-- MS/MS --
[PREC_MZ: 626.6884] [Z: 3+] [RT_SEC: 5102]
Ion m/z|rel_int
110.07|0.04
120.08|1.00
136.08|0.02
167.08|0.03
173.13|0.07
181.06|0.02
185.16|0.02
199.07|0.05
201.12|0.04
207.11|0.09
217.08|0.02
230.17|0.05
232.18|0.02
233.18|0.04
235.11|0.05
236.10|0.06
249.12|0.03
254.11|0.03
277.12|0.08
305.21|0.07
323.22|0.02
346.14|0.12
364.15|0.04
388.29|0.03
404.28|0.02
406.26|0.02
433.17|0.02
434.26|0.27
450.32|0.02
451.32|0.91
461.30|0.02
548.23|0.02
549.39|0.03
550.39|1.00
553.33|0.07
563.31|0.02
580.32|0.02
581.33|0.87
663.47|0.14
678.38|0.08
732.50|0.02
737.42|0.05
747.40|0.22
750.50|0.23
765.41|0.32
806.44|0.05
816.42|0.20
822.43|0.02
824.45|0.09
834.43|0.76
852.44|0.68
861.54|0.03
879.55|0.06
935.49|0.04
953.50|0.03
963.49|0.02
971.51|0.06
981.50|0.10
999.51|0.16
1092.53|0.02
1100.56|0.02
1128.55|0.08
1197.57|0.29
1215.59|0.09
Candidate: [+304.2071]-EFPSSFESLVK[+304.2071] [near certain]
Modifications: a TMTpro tag on the N-terminus and a TMTpro tag on K11; Formula: C75[13C]14H138N14[15N]4O25; Mass error: +0.1 ppm; Backbone bonds with an ion: 10 of 10; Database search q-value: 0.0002; Precursor neutral mass: 1877.043 Da
Annotated peaks: 451.32 -> y1, 550.39 -> y2, 663.47 -> y3, 750.50 -> y4, 879.55 -> y5, 434.26 -> b1, 581.33 -> b2, 678.38 -> b3, 765.41 -> b4, 852.44 -> b5, 999.51 -> b6, 1128.55 -> b7, 1215.59 -> b8, 732.50 -> y4-H2O, 861.54 -> y5-H2O, 563.31 -> b2-H2O, 747.40 -> b4-H2O, 834.43 -> b5-H2O, 981.50 -> b6-H2O, 1197.57 -> b8-H2O, 406.26 -> a1, 553.33 -> a2, 737.42 -> a4, 824.45 -> a5, 971.51 -> a6, 1100.56 -> a7, 173.13 -> internal SL-CO, 199.07 -> internal ES-H2O, 201.12 -> internal SL, 207.11 -> internal SF-CO, 217.08 -> internal ES, 235.11 -> internal SF, 249.12 -> internal FE-CO, 277.12 -> internal FE, 346.14 -> internal SFE-H2O, 364.15 -> internal SFE, 548.23 -> internal PSSFE, 120.08 -> imm. F, 305.21 -> tag ion

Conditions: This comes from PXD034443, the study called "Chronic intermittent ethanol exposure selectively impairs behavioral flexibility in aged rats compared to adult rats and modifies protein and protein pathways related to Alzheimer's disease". Source organism: Rattus norvegicus. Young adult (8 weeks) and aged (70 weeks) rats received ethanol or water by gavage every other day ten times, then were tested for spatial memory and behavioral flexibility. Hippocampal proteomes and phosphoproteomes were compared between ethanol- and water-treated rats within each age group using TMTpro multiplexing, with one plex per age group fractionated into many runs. Experimental condition: material: hippocampus; time: aged (70 weeks old at start); tmt mix: ethanol gavage and water gavage rats; fraction: 6. Cleaved with trypsin. The instrument used was Q Exactive HF.